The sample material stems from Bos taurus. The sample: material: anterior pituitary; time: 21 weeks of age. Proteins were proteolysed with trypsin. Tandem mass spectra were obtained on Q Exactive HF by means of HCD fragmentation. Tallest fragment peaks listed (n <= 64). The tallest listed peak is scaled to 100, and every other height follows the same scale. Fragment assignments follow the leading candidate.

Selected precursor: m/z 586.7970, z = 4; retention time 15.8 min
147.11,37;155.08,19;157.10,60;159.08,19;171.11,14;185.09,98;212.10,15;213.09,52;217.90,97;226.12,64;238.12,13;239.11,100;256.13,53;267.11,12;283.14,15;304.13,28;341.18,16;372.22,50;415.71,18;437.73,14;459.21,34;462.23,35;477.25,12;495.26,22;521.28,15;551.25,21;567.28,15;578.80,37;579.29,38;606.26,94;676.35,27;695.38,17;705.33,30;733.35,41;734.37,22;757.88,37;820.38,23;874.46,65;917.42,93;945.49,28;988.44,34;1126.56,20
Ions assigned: {"b2": 239.11, "b6³⁺": 226.12, "y3": 372.22, "b7": 733.35, "b5": 579.29, "y13²⁺": 757.88, "y1": 147.11, "b6": 676.35, "b8²⁺": 415.71, "y6": 695.38, "int KPD": 341.18}
Proposed peptide: THKPDPGPPQYTSSRPPEPQK (confidence 0.90)
Modified residues: none
Molecular formula: C103H158N30O33
Precursor error: -0.8 ppm